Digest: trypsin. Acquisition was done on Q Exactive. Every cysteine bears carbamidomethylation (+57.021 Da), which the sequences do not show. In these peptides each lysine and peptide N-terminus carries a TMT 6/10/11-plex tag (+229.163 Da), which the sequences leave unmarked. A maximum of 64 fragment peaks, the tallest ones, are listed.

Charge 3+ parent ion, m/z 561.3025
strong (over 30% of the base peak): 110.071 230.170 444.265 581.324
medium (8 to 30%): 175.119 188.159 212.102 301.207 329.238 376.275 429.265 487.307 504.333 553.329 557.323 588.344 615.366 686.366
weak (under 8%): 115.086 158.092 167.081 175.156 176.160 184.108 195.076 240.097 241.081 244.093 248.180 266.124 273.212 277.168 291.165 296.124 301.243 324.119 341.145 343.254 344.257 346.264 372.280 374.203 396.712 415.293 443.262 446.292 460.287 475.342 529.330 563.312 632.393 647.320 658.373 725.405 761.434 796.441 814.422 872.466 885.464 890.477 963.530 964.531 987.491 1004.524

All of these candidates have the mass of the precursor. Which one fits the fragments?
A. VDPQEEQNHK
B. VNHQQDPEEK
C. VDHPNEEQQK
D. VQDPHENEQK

Best fit: C
The b and y ion matches total 3 for A, 2 for B, 11 for C and 3 for D.

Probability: 99%
Fragment matches:
b(2) 444.265
tag ion 230.170
immonium H 110.071
b(3) 581.324
y(1) 376.275
a(3) 553.329
internal PN 212.102
y(2) 504.333
y(3)-NH3 615.366
b(1) 329.238
y(2)-NH3 487.307
internal PNE 341.145
a(1) 301.243
y(3) 632.393
y(4) 761.434
internal PN-CO 184.108
b(5)^2 396.712
y(5) 890.477
internal NE 244.093
b(3)-H2O 563.312
y(5)-H2O 872.466
b(3)^2 291.165
y(6) 1004.524
y(6)-NH3 987.491